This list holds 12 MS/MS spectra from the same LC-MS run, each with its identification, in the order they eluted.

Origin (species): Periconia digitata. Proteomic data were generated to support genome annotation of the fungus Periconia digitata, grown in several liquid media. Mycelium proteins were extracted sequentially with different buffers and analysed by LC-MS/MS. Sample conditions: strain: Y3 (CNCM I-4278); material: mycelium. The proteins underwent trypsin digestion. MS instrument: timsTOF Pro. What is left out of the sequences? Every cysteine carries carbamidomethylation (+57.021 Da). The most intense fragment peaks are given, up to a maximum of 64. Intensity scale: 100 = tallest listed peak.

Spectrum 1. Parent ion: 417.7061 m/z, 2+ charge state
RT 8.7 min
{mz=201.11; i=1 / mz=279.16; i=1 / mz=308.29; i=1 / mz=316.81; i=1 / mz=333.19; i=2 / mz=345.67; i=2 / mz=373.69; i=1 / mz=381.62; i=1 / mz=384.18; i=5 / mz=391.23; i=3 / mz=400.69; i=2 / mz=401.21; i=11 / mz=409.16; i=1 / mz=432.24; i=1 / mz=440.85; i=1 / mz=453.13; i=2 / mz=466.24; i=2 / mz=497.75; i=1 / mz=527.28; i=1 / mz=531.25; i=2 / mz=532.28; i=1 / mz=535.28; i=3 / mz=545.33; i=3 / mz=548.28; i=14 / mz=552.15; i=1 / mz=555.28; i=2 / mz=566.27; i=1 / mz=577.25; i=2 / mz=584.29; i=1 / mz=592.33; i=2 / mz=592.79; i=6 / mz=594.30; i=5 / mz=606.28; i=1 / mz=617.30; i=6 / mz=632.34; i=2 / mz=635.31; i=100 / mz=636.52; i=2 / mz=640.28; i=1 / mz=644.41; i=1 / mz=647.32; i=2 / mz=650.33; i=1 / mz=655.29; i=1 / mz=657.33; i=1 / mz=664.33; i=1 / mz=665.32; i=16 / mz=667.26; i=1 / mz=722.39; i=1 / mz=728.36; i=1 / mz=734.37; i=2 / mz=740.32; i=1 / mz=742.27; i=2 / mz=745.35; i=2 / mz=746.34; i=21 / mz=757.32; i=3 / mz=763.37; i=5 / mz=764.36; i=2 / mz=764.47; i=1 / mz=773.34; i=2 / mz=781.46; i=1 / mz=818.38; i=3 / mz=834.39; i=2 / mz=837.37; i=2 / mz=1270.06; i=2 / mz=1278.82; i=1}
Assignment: AQSFPER, very strong
Modifications: none
Chemical formula: C36H55N11O12
Calculated monoisotopic mass: 833.4032 Da
Precursor mass error: -6.6 ppm
Cleavages seen: 5 of 6
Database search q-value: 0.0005
Fragment annotation: 635.31 = y_5+; 746.34 = y_6-NH3+; 548.28 = y_4+; 401.21 = y_3+; 617.30 = y_5-H2O+; 763.37 = y_6+; 384.18 = y_3-NH3+; 745.35 = y_6-H2O+; 531.25 = b_5+

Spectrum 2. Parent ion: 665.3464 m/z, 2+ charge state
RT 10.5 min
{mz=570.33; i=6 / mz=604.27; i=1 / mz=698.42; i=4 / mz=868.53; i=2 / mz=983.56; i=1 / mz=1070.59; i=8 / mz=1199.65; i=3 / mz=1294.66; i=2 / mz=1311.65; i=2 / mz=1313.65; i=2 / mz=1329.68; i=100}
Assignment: MQSDGLKPVAQR, strong
Modifications: none
Chemical formula: C55H96N18O18S
Calculated monoisotopic mass: 1328.6871 Da
Precursor mass error: -6.6 ppm
Cleavages seen: 5 of 11
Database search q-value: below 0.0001
Fragment annotation: 1329.68 = prec+; 1070.59 = y_10+; 570.33 = y_5+; 698.42 = y_6+; 868.53 = y_8+; 983.56 = y_9+

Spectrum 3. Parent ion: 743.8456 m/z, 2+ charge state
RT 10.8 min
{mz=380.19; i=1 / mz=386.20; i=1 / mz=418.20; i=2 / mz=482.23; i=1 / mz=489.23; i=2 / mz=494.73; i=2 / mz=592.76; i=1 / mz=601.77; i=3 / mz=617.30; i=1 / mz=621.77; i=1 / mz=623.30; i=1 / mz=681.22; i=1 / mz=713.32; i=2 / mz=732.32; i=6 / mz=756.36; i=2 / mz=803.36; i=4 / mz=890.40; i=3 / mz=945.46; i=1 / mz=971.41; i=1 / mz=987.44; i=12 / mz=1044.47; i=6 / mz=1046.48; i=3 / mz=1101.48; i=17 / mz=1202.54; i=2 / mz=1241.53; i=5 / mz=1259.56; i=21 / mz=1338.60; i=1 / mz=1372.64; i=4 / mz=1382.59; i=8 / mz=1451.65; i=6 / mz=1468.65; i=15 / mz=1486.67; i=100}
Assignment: NLGTGGPSADQAQDR, very strong
Modifications: none
Chemical formula: C58H95N21O25
Calculated monoisotopic mass: 1485.6808 Da
Precursor mass error: -2.8 ppm
Cleavages seen: 12 of 14
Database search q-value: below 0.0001
Fragment annotation: 1486.67 = prec+; 1259.56 = y_13+; 1101.48 = y_11+; 987.44 = y_9+; 732.32 = y_6+; 1044.47 = y_10+; 1241.53 = y_13-H2O+; 1372.64 = y_14+; 803.36 = y_7+; 890.40 = y_8+; 601.77 = y_12++; 1202.54 = y_12+; 489.23 = y_4+; 418.20 = y_3+; 386.20 = b_4+; 482.23 = b_6-H2O+; 621.77 = y_13-NH3++; 617.30 = y_5+; 592.76 = y_12-H2O++

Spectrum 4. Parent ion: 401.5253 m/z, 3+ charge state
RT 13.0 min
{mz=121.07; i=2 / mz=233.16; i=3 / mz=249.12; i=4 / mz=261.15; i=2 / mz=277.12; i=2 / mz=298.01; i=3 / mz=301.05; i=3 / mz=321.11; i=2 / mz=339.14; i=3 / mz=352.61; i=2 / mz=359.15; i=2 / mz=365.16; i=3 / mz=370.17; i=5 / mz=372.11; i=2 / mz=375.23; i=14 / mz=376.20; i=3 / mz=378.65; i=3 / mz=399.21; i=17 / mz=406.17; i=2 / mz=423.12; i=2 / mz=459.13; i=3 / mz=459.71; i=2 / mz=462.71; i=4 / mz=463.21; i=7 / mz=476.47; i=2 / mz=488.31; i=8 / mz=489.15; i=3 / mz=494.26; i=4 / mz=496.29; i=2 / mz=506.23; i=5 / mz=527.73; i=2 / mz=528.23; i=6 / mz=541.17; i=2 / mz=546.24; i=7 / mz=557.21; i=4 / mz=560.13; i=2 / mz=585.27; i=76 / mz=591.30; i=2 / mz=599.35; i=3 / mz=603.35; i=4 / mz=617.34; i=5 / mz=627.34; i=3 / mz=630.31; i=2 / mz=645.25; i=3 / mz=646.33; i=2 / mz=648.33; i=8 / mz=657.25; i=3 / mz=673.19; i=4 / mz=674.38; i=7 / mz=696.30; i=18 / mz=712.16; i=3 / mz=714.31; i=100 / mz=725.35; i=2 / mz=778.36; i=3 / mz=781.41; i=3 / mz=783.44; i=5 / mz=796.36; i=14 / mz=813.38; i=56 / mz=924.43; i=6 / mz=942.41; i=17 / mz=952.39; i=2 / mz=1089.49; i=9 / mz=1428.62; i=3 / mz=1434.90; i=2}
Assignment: IFEVEGESHR, very strong
Modifications: none
Chemical formula: C52H79N15O18
Calculated monoisotopic mass: 1201.5728 Da
Precursor mass error: -15.5 ppm
Cleavages seen: 5 of 9
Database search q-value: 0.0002
Fragment annotation: 714.31 = y_6+; 585.27 = y_5+; 813.38 = y_7+; 696.30 = y_6-H2O+; 399.21 = y_3+; 1089.49 = y_9+; 462.71 = y_8-H2O++; 249.12 = int(FE-CO); 233.16 = a_2+; 277.12 = int(FE)

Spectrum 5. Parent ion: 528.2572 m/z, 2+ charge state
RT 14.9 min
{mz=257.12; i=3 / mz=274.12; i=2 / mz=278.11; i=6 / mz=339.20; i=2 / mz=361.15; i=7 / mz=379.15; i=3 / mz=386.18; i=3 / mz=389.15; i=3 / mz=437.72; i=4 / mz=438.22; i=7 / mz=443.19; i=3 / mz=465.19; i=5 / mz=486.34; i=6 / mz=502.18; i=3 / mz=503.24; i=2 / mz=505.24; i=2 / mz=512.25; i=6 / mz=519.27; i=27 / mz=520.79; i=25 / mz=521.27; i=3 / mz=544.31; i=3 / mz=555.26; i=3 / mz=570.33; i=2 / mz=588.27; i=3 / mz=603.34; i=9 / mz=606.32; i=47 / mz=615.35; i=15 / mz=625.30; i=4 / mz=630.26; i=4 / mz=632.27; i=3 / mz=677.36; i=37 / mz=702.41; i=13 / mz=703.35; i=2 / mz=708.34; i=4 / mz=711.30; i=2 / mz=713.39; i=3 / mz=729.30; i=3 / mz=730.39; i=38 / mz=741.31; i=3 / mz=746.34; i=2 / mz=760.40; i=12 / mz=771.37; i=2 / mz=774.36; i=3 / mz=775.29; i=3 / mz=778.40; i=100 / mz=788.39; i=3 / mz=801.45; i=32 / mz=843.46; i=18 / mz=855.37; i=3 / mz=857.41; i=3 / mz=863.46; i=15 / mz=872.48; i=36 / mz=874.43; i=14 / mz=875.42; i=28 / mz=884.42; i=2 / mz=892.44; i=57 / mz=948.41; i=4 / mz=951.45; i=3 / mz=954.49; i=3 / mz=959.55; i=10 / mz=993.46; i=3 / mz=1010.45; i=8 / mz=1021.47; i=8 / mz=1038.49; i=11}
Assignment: YNTASSWVK, very strong
Modifications: none
Chemical formula: C48H70N12O15
Calculated monoisotopic mass: 1054.5084 Da
Precursor mass error: -8.1 ppm
Cleavages seen: 4 of 8
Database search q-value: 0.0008
Fragment annotation: 778.40 = y_7+; 892.44 = y_8+; 606.32 = y_5+; 677.36 = y_6+; 875.42 = y_8-NH3+; 874.43 = y_8-H2O+; 760.40 = y_7-H2O+; 361.15 = b_3-H2O+; 438.22 = y_8-NH3++; 278.11 = b_2+; 437.72 = y_8-H2O++; 379.15 = b_3+; 274.12 = int(SW)

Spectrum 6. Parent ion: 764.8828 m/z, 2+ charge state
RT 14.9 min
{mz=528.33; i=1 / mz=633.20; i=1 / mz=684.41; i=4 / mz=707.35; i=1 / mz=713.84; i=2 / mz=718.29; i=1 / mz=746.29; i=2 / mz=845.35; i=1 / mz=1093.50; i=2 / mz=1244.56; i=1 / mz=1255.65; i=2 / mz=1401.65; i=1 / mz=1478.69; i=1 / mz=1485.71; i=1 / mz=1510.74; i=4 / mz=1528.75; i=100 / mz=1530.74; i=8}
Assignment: TGDDEDLVGVQRPK, strong
Modifications: none
Chemical formula: C63H105N19O25
Calculated monoisotopic mass: 1527.7529 Da
Precursor mass error: -1.2 ppm
Cleavages seen: 4 of 13
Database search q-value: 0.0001
Fragment annotation: 684.41 = y_6+; 746.29 = b_7+; 718.29 = a_7+; 528.33 = y_4+; 633.20 = b_6+; 845.35 = b_8+

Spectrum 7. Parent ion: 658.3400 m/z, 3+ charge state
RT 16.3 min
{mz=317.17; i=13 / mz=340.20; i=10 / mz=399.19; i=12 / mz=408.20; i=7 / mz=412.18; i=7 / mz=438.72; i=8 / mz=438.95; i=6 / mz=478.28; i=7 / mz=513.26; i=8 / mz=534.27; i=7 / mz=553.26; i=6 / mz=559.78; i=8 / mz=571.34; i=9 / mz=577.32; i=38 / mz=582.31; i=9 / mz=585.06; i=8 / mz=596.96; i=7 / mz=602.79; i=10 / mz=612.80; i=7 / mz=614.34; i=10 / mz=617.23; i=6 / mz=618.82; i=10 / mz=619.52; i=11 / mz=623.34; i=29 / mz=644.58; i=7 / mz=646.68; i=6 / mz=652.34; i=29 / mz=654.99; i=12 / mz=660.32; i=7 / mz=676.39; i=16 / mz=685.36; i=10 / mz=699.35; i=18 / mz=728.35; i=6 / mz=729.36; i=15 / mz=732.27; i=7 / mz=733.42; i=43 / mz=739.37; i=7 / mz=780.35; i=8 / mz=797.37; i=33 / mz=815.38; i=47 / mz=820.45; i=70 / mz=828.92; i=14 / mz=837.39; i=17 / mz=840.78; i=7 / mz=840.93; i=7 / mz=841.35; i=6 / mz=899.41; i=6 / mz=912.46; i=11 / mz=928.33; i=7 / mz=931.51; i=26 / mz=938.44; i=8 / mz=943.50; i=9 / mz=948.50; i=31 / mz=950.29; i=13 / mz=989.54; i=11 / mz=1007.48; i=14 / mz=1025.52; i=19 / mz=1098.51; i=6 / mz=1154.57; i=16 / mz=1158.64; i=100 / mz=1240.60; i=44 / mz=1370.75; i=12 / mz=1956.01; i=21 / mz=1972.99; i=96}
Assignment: STKPDQASPLQSGVVTTTR, very strong
Modifications: none
Chemical formula: C82H141N25O31
Calculated monoisotopic mass: 1972.0225 Da
Precursor mass error: -12.3 ppm
Cleavages seen: 9 of 18
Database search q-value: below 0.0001
Fragment annotation: 1158.64 = y_11+; 820.45 = y_8+; 815.38 = b_8+; 1240.60 = b_12+; 733.42 = y_7+; 577.32 = y_5+; 797.37 = b_8-H2O+; 948.50 = y_9+; 652.34 = prec-H2O+++; 623.34 = y_12++; 1025.52 = b_10+; 676.39 = y_6+; 828.92 = y_16++; 317.17 = b_3+; 399.19 = b_8-H2O++; 614.34 = y_12-H2O++; 943.50 = y_18++; 513.26 = b_10++; 408.20 = b_8++; 412.18 = int(PDQA); 739.37 = b_15-H2O++; 728.35 = b_7+

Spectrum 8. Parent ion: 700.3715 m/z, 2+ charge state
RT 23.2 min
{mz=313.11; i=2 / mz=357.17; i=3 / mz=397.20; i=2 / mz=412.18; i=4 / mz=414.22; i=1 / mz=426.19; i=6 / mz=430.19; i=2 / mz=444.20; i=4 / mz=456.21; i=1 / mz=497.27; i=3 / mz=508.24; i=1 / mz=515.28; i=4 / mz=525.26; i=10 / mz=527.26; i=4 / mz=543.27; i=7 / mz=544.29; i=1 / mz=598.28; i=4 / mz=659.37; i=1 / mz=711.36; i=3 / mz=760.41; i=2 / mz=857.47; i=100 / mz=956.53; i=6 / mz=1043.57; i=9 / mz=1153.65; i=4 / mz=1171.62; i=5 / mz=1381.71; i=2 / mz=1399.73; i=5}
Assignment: IDQSVPTDAAAAIK, strong
Modifications: none
Chemical formula: C60H102N16O22
Calculated monoisotopic mass: 1398.7355 Da
Precursor mass error: -5.0 ppm
Cleavages seen: 6 of 13
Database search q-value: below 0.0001
Fragment annotation: 857.47 = y_9+; 525.26 = b_5-H2O+; 1043.57 = y_11+; 543.27 = b_5+; 426.19 = b_4-H2O+; 956.53 = y_10+; 1171.62 = y_12+; 1399.73 = prec+; 515.28 = a_5+; 444.20 = b_4+; 357.17 = b_3+; 430.19 = int(DQSV); 760.41 = y_8+; 456.21 = int(PTDAA); 659.37 = y_7+

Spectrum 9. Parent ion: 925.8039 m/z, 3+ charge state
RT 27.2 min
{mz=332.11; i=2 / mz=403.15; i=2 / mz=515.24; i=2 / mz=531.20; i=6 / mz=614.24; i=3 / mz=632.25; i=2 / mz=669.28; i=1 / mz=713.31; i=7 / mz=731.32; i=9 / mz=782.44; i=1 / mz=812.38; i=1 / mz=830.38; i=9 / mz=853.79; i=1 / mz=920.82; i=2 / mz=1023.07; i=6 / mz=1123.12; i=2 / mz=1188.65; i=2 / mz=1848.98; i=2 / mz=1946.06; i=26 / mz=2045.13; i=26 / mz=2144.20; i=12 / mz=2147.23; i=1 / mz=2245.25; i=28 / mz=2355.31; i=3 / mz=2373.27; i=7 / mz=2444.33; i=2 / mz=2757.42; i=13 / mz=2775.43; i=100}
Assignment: TDDAQTVVPADVSTAKPVEAPAPATPVK, strong
Modifications: none
Chemical formula: C121H199N31O43
Calculated monoisotopic mass: 2774.4338 Da
Precursor mass error: -15.8 ppm
Cleavages seen: 9 of 27
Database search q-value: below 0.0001
Fragment annotation: 2775.43 = prec+; 2245.25 = y_23+; 2045.13 = y_21+; 1946.06 = y_20+; 2144.20 = y_22+; 731.32 = b_7+; 830.38 = b_8+; 2373.27 = y_24+; 713.31 = b_7-H2O+; 531.20 = b_5+; 1023.07 = y_21++; 614.24 = b_6-H2O+; 2355.31 = y_24-H2O+; 403.15 = b_4+; 1123.12 = y_23++; 632.25 = b_6+; 332.11 = b_3+; 1848.98 = y_19+; 2444.33 = y_25+; 812.38 = b_8-H2O+; 782.44 = y_16++; 853.79 = y_26+++

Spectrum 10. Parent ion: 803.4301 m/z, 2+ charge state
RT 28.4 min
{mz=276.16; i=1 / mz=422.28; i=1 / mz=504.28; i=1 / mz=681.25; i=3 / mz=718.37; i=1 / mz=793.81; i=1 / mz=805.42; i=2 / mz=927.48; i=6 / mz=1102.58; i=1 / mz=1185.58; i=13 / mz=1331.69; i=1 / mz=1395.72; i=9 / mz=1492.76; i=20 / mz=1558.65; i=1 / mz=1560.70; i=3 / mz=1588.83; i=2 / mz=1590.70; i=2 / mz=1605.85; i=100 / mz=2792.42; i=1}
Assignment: LPPLPQNQVDIDTR, strong
Modifications: none
Chemical formula: C70H116N20O23
Calculated monoisotopic mass: 1604.8522 Da
Precursor mass error: -4.1 ppm
Cleavages seen: 5 of 13
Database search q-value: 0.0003
Fragment annotation: 1605.85 = prec+; 1492.76 = y_13+; 1185.58 = y_10+; 1395.72 = y_12+; 1102.58 = b_10+; 504.28 = y_4+; 718.37 = y_6+

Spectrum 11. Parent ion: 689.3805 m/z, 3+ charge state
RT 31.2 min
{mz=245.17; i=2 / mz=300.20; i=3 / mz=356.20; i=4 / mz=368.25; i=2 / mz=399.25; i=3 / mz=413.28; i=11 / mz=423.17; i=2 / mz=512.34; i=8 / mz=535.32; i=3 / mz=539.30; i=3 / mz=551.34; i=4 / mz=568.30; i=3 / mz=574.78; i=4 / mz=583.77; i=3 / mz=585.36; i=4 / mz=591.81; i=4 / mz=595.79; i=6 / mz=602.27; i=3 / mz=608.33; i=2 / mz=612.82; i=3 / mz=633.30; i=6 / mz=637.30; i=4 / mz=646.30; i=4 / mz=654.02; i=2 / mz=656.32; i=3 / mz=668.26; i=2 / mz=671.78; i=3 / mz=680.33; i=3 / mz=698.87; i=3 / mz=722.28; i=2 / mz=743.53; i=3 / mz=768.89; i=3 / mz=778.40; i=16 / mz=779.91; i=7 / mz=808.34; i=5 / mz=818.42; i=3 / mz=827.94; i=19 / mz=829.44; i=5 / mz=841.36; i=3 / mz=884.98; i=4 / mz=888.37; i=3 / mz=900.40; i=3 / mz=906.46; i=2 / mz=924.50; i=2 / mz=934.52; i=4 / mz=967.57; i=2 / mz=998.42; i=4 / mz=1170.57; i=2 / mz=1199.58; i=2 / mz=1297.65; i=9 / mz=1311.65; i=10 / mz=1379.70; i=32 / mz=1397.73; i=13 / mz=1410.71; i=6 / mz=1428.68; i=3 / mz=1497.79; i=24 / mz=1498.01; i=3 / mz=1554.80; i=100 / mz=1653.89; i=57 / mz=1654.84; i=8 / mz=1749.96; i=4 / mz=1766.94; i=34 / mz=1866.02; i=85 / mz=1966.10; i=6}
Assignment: TVVIVGTVTDDNRLPEIPK, strong
Modifications: none
Chemical formula: C91H156N24O30
Calculated monoisotopic mass: 2065.1419 Da
Precursor mass error: -10.8 ppm
Cleavages seen: 7 of 18
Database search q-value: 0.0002
Fragment annotation: 1554.80 = y_14+; 1866.02 = y_17+; 1653.89 = y_15+; 1766.94 = y_16+; 1379.70 = y_12-NH3+; 1497.79 = y_13+; 413.28 = b_4+; 1297.65 = y_11+; 512.34 = b_5+; 1749.96 = y_16-NH3+; 551.34 = b_6-H2O+; 698.87 = y_12++; 818.42 = y_15-H2O++; 768.89 = y_14-H2O++; 924.50 = y_17-H2O++

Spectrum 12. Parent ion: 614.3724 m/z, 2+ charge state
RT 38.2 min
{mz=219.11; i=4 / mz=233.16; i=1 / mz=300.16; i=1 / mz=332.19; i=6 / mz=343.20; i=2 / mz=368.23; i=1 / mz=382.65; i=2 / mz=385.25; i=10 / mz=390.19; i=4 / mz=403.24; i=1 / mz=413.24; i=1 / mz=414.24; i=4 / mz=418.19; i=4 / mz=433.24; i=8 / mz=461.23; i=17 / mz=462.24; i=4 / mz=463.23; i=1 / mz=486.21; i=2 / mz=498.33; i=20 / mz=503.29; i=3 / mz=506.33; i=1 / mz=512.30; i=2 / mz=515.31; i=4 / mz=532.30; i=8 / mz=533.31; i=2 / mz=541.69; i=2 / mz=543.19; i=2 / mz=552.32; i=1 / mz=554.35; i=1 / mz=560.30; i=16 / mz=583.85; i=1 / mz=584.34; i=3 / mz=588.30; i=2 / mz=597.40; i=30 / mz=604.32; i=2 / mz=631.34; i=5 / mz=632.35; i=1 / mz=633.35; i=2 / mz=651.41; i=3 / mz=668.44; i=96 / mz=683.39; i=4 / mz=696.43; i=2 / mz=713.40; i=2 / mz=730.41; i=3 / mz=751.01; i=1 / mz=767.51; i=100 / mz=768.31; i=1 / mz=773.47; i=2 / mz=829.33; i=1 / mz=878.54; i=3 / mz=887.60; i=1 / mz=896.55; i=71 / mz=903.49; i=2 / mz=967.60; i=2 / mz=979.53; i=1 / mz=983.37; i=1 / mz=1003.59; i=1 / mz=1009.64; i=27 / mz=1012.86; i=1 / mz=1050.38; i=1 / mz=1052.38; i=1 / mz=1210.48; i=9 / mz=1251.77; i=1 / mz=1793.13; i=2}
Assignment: AFLEVAVLPLR, very strong
Modifications: none
Chemical formula: C59H98N14O14
Calculated monoisotopic mass: 1226.7387 Da
Precursor mass error: -6.9 ppm
Cleavages seen: 7 of 10
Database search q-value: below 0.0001
Fragment annotation: 767.51 = y_7+; 668.44 = y_6+; 896.55 = y_8+; 597.40 = y_5+; 1009.64 = y_9+; 498.33 = y_4+; 461.23 = b_4+; 560.30 = b_5+; 385.25 = y_3+; 332.19 = b_3+; 631.34 = b_6+; 219.11 = b_2+; 651.41 = y_6-NH3+; 730.41 = b_7+; 878.54 = y_8-H2O+; 368.23 = y_3-NH3+; 300.16 = int(EVA); 413.24 = int(LEVA)